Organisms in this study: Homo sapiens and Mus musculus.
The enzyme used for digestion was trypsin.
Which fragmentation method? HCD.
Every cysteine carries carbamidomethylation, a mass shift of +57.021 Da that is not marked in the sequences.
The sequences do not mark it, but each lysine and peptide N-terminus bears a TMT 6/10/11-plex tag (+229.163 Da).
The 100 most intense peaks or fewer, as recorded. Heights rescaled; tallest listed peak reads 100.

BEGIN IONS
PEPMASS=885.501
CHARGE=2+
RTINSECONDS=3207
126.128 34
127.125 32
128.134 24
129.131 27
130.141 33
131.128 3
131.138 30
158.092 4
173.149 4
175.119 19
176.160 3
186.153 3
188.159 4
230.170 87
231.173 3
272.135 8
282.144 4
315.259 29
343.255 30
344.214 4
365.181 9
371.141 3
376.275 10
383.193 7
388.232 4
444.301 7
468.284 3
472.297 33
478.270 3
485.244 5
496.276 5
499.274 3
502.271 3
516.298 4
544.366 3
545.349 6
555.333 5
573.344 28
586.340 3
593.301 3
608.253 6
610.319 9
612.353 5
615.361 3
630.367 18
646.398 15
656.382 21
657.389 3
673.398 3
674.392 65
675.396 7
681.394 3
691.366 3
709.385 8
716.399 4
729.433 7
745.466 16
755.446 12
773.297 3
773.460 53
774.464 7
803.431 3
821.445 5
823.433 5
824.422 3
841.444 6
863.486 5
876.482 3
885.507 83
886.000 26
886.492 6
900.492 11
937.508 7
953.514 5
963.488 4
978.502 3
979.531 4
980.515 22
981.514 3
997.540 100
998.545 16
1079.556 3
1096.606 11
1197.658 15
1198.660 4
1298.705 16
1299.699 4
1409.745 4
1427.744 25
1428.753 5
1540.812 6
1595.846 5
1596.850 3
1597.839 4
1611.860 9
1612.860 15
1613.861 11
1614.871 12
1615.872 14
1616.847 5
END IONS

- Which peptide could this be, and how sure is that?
  IETTVPPSTINVNR
Confidence in the match: 99%

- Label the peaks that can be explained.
  997.540 is y9, 230.170 is intact tag, 885.507 is precursor++, 674.392 is b4, 773.460 is b5, 126.128 is reporter ion, 472.297 is b2, 130.141 is reporter ion, 127.125 is reporter ion, 131.138 is reporter ion, 343.255 is b1, 315.259 is a1, 573.344 is b3, 129.131 is reporter ion, 1427.744 is y13, 128.134 is reporter ion, 980.515 is y9-NH3, 656.382 is b4-H2O, 175.119 is y1, 998.545 is y9 iso1, 1298.705 is y12, 745.466 is a5, 1197.658 is y11, 646.398 is a4, 755.446 is b5-H2O, 900.492 is y8, 1096.606 is y10, 610.319 is PPSTIN internal, 272.135 is y2-NH3, 774.464 is b5 iso1, 675.396 is b4 iso1, 444.301 is a2, 383.193 is PPST internal, 545.349 is a3, 496.276 is PPSTI internal, 1428.753 is y13 iso1, 555.333 is b3-H2O, 485.244 is y4-NH3, 282.144 is PPS internal, 388.232 is y3, 1409.745 is y13-H2O, 158.092 is y1-NH3, 979.531 is y9-H2O, 716.399 is y6, 1299.699 is y12 iso1, 1198.660 is y11 iso1, 499.274 is y9++, 231.173 is intact tag iso1, 657.389 is b4-H2O iso1, 502.271 is y4, 981.514 is y9-NH3 iso1, 803.431 is y7, 615.361 is y5

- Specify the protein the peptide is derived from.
  DNA (cytosine-5)-methyltransferase 1 (Dnmt1, P13864, Mus musculus), residues 537 to 550.

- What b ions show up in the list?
  b1, b2, b3, b4 and b5.